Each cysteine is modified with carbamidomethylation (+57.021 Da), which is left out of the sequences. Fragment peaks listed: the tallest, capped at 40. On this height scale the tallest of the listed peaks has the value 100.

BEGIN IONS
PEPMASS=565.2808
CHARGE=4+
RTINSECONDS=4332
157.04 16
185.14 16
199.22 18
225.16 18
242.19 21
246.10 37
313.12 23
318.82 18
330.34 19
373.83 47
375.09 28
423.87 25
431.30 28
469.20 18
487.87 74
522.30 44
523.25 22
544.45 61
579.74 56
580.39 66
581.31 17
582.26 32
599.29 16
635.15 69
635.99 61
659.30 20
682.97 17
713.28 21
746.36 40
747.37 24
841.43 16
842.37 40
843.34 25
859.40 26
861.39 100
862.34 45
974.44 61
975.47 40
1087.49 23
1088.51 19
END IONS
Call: AETEQGEQQRQLLEEELAR isolated at M+1 (40%); AETEQGEQQR[+0.9840]QLLEEELAR (25%); AETEQ[+0.9840]GEQQRQLLEEELAR (5%)
Precursor neutral mass: 2257.094 Da (M+1 peak)
Fragment annotation, taking the likeliest candidate: 157.04 -> y1-H2O, 246.10 -> y2, 373.83 -> y6^2+, 579.74 -> b10^2+, 599.29 -> y5-H2O, 746.36 -> y6, 747.37 -> y6 M+1, 842.37 -> y7-NH3, 843.34 -> y7-NH3 M+1, 859.40 -> y7

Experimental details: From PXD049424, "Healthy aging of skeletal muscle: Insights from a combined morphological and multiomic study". The origin of the sample is Homo sapiens. Experimental condition: material: skeletal muscle biopsy; clinical group: healthy (no neuromuscular disorder); extract: whole tissue protein lysate, tryptic digest. Digested with trypsin. Measured on Orbitrap Fusion Lumos (HCD). Expect fragment mass errors of up to 0.5 m/z.